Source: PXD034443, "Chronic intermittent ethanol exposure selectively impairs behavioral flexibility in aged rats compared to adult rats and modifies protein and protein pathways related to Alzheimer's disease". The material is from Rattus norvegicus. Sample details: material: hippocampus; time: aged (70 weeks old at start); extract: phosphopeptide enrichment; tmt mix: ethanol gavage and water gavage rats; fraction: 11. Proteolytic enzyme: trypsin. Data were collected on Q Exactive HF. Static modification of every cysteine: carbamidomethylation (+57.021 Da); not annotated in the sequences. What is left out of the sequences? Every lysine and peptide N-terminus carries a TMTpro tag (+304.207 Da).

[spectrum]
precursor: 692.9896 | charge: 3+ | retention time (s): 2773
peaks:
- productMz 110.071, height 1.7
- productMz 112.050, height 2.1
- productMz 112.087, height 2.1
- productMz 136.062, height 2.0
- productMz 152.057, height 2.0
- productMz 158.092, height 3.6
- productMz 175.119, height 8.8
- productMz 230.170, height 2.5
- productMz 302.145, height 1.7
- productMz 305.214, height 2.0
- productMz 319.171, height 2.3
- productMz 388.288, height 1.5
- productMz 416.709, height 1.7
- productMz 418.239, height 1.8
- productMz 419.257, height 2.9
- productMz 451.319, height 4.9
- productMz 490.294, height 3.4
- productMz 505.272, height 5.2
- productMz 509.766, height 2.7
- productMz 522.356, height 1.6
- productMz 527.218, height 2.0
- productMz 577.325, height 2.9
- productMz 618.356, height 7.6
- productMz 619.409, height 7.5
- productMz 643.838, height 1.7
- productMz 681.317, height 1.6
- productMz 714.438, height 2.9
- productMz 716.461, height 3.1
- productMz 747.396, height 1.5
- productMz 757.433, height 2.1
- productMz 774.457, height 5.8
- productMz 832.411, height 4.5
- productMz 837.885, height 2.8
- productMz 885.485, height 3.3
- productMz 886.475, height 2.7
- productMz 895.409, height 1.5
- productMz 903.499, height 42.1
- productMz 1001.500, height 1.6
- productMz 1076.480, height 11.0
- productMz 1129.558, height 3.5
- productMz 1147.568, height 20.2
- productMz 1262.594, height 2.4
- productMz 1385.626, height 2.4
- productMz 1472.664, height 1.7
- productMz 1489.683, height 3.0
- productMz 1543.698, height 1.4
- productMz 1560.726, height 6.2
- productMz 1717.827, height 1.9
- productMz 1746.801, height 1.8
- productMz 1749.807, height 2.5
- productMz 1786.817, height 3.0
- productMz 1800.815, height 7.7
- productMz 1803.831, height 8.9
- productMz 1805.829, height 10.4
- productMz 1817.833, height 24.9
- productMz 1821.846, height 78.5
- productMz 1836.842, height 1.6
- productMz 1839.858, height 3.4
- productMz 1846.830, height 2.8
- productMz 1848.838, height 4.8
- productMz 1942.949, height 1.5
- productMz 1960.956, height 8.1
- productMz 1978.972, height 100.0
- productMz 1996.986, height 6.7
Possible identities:
* NASAS(+79.97)DEDERLSVGSR, 0.95
Modified residues: phosphorylation on S5; Theoretical neutral mass: 2075.9445 Da; Precursor mass error: +1.2 ppm; Matched intensity: 34%; Bond coverage: 13 of 15; Taxon: Rattus norvegicus; Neutral mass: 2075.947 Da
Marked peaks: y8 = 903.499 | y10 = 1147.568 | b8-H3PO4 = 1076.480 | y1 = 175.119 | y6 = 618.356 | y15-H3PO4 = 1560.726 | y7 = 774.457 | y5 = 505.272 | b6-H3PO4 = 832.411 | y1-NH3 = 158.092 | y10-H2O = 1129.558 | b2 = 490.294 | y8-H2O = 885.485 | y14-H3PO4 = 1489.683 | b1 = 419.257 | b3 = 577.325 | y9 2+ = 509.766 | y8-NH3 = 886.475 | y11 = 1262.594 | y3 = 319.171 | y7-NH3 = 757.433 | imm R-NH3 = 112.087 | whole tag = 305.214 | b14-H3PO4 = 1717.827 | y4 = 418.239 | y3-NH3 = 302.145 | b10-H3PO4 2+ = 681.317 | y9-NH3 = 1001.500